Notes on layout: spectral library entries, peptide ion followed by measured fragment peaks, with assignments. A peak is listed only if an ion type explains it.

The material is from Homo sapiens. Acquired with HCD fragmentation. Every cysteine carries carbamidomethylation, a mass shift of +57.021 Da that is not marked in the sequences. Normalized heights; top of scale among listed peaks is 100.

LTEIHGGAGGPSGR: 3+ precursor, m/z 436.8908
• (715.345, 100.0) y9
• (658.323, 26.1) y8
• (601.303, 7.6) y7
• (598.293, 25.0) y13++
• (547.769, 5.7) y12++
• (538.764, 17.0) y12-H2O++
• (530.265, 28.8) y6
• (483.749, 8.4) y11++ isotope
• (483.247, 8.1) y11++
• (473.245, 6.9) y5
• (431.212, 8.8) precursor-NH3+++
• (426.706, 83.7) y10++
• (417.699, 10.5) y10-H2O++
• (416.222, 10.7) y4
• (380.192, 6.5) EIH internal
• (362.180, 7.4) EIH-H2O internal
• (319.171, 8.6) y3
• (302.148, 3.4) y3-NH3
• (251.149, 10.6) IH internal
• (232.139, 5.2) y2
• (231.097, 9.9) TE internal
• (215.138, 12.5) b2
• (208.615, 12.5) y4++
• (203.102, 3.0) TE-CO internal
• (197.128, 6.5) b2-H2O
• (195.087, 10.6) HG internal
• (187.143, 21.1) a2
• (175.118, 19.2) y1
• (110.071, 30.7) H immonium
Match confidence: firm